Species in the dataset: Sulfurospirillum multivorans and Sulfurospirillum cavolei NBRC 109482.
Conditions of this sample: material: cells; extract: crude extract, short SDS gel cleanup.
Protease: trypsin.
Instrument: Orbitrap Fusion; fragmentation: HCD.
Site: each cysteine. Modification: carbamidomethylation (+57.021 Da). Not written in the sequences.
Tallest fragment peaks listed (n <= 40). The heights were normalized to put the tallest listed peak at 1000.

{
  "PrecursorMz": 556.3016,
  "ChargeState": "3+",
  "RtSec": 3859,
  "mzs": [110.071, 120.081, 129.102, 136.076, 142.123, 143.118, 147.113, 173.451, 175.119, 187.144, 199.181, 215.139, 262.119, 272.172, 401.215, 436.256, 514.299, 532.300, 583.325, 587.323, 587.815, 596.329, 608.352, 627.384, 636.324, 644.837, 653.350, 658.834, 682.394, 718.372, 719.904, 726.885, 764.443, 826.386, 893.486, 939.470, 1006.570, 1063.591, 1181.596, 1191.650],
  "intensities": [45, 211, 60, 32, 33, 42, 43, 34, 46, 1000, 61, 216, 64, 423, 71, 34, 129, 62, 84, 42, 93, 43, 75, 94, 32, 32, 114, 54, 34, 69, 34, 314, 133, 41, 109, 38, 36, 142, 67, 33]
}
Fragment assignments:
immonium H: 110.07
immonium F: 120.08
y1: 175.12
a2: 187.14
b2: 215.14
int(FN): 262.12
y2: 272.17
y3: 401.22
y4: 514.30
y9^2: 532.30
y10-18^2: 587.32
y10-17^2: 587.82
y10^2: 596.33
y5: 627.38
y11-17^2: 644.84
y11^2: 653.35
y12-17^2: 718.37
y12^2: 726.89
y6: 764.44
y7: 893.49
y8: 1006.57
y9: 1063.59
y10: 1191.65
Proposed sequence: TIFNQGLEHILEPR
Conf.: very strong, 99%
Also possible: nothing close
Modified residues: none | Calculated monoisotopic mass: 1665.8839 Da | Precursor mass error: -0.5 ppm | Bond coverage: 12 of 13 | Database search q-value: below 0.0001 | Taxon: Sulfurospirillum multivorans | Measured neutral mass: 1665.883 Da | Stretches of unproven order: T1-I2